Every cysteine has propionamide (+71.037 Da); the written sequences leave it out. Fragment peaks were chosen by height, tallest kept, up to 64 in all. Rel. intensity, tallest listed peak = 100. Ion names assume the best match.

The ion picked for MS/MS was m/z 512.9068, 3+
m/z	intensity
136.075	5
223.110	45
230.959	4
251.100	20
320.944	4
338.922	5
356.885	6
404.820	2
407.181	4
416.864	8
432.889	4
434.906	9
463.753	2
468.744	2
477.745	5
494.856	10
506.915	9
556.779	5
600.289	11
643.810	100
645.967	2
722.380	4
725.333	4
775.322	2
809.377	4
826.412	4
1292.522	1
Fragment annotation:
| m/z | ion |
|---|---|
| 136.075 | immonium Y |
| 223.110 | a2 |
| 251.100 | b2 |
| 468.744 | y8-H2O++ |
| 477.745 | y8++ |
| 556.779 | y10++ |
| 600.289 | y11++ |
| 643.810 | y12++ |
| 725.333 | y13++ |
| 809.377 | y7-NH3 |
| 826.412 | y7 |
Peptide call: SYSSSAQSASSYRR (confidence 90%)
Elemental formula: C62H97N21O25
Precursor mass error: +1.4 ppm
Backbone bonds with an ion: 6 of 13
Order not shown by the fragments: S5-A6, S8-R14

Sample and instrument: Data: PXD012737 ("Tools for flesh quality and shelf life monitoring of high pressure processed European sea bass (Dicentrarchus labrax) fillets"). The sample derives from Dicentrarchus labrax. The study tests how high pressure processing (600 MPa, 25 °C, 5 min) affects the quality and shelf life of European sea bass fillets stored at 2 °C, compared with unprocessed control fillets. Label-free SWATH-MS proteomics was run on pooled myofibrillar and sarcoplasmic protein extracts from control and processed fillets after short-term and long-term storage. For digestion, trypsin was used. Recorded on TripleTOF 5600.